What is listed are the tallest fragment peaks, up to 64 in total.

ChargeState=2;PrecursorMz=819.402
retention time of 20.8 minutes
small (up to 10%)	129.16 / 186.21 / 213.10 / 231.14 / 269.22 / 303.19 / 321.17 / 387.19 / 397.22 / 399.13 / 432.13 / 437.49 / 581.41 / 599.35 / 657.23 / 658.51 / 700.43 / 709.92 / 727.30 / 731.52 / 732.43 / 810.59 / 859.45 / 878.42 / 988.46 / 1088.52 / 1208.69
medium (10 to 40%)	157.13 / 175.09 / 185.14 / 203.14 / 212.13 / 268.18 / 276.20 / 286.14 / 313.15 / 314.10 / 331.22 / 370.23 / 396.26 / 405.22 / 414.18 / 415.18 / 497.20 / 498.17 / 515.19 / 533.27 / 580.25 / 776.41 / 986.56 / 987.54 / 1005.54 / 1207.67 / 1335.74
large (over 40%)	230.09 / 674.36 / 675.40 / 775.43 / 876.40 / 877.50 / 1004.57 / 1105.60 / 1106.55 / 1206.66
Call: TTTQTTQTTPTAETR
Certainty: 99%
Modified residues: none
Chemical formula: C65H112N20O29
Calculated monoisotopic mass: 1636.7904 Da
Matched intensity: 70%
Backbone bonds with an ion: 8 of 14
Taxon: Mycolicibacterium smegmatis
Observed mass: 1636.789 Da
Residues the ladder does not order: T3-Q4, P10-A12, E13-R15
Fragment annotation:
157.13: y1-H2O
175.09: a2 or y1
185.14: b2-H2O
203.14: b2
276.20: y2 or a3
286.14: b3-H2O
387.19: y3-H2O
405.22: y3
414.18: b4-H2O
432.13: b4
515.19: b5-H2O
533.27: b5
657.23: y6-NH3
674.36: y6
675.40: y6 13C
775.43: y7
776.41: y7 13C
810.59: p-H2O^2+
859.45: y8-NH3
876.40: y8
877.50: y8 13C
986.56: y9-H2O
987.54: y9-NH3
988.46: y9-NH3 13C
1004.57: y9
1005.54: y9 13C
1088.52: y10-NH3
1105.60: y10
1106.55: y10 13C
1206.66: y11
1207.67: y11 13C

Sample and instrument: The sample originates from Mycolicibacterium smegmatis. Sample details: material: whole cells; medium: Middlebrook 7H9; time: mid-exponential phase (OD600 0.8); genotype: nagA deletion mutant. Protease: trypsin. The mass spectrometer was Orbitrap Fusion. Low-resolution MS/MS; allow 0.5 m/z on fragment masses.